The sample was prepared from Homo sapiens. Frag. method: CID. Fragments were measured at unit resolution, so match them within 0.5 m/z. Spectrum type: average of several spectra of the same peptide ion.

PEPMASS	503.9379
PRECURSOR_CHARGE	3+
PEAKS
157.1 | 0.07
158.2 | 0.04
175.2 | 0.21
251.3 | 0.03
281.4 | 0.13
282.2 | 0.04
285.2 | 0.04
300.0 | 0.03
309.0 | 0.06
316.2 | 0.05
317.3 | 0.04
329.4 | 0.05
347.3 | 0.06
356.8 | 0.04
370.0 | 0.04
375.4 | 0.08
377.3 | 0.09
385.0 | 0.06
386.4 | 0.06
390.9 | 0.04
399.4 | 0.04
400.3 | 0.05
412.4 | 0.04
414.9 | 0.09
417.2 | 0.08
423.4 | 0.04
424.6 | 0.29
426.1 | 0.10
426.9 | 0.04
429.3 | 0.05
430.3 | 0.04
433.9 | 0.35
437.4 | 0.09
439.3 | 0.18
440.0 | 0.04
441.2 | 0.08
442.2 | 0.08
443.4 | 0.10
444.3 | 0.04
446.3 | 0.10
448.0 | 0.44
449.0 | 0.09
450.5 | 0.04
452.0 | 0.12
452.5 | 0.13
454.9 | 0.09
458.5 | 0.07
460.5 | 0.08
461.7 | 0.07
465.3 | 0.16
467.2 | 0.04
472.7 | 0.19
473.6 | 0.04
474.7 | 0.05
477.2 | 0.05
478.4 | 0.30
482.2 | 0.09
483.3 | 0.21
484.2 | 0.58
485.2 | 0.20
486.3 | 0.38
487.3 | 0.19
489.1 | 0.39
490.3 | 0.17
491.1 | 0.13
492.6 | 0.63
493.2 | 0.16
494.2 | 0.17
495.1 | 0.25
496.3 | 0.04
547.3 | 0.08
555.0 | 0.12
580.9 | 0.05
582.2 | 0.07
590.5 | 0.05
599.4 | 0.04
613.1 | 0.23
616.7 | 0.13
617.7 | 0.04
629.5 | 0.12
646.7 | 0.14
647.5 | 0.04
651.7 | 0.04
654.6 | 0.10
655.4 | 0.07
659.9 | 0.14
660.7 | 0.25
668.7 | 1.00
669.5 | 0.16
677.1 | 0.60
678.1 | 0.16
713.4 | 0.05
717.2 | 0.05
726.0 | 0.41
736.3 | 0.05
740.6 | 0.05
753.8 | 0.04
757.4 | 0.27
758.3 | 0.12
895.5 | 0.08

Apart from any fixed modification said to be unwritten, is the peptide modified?
Negative.

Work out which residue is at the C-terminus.
The residue is arginine (R).

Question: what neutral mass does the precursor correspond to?
Using (m/z − 1.00728) × 3, the mass is 1508.792 Da.

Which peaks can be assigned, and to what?
175.2 (y1) | 377.3 (y6^2) | 400.3 (b3) | 441.2 (y7^2) | 448.0 (b7^2) | 483.3 (b4-H2O) | 484.2 (b4-NH3) | 485.2 (b4-NH3 isotope) | 486.3 (y4-NH3) | 555.0 (b9^2) | 613.1 (y10^2) | 629.5 (b5) | 668.7 (b11^2) | 677.1 (y11^2) | 757.4 (b6) | 758.3 (b6 isotope)

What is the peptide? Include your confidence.
1) RENTQQHITARR, near certain

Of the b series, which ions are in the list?
b3, b5, b6, b7, b9 and b11.

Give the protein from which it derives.
Cathepsin G (CTSG, P08311), residues 82 to 93.